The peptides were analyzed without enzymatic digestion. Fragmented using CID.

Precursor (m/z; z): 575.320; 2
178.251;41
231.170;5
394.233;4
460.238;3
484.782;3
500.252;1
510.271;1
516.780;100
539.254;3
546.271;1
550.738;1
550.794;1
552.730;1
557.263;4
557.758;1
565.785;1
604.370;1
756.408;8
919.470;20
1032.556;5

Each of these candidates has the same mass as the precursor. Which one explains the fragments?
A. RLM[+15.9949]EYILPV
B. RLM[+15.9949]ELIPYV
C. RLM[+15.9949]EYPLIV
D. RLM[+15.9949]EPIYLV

Option D. Match counts for b and y ions: 4 for A, 4 for B, 7 for C and 9 for D.

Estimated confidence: near certain
Marked peaks: 231.170 y2, 394.233 y3, 460.238 b7^2+, 516.780 b8^2+, 546.271 b4, 604.370 y5, 756.408 b6, 919.470 b7, 1032.556 b8